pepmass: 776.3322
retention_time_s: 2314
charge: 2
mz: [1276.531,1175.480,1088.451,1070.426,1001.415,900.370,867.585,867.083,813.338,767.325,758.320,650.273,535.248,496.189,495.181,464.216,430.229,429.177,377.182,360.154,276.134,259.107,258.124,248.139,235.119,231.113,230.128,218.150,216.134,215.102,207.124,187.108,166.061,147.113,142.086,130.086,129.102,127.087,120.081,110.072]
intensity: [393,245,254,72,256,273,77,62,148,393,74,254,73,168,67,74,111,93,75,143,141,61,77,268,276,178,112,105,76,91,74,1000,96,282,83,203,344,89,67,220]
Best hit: QFTSSTSYN[Deamidated]RGDST (0.99)
Mods: deamidation on N9
Elemental formula: C63H94N18O28
Theoretical neutral mass: 1550.6485 Da
Share of listed intensity explained: 45%
Bonds covered: 8 of 13
Source protein: Fibrinogen alpha chain (FGA, P02671)
Position in protein: 582-595
Neutral mass: 1550.650 Da
Order not shown by the fragments: Q1-F2, R10-T14
Assigned peaks:
immonium F: 120.081
a2: 248.139
b2-H2O: 258.124
b2-NH3: 259.107
b2: 276.134
b3-NH3: 360.154
b3: 377.182
b4: 464.216
y5: 535.248
y6: 650.273
p-H2O^2+: 767.325
y7: 813.338
y8: 900.370
y9: 1001.415
y10: 1088.451
y11: 1175.480
y12: 1276.531

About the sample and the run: The sample material stems from Homo sapiens. For these spectra the fragmentation method was HCD.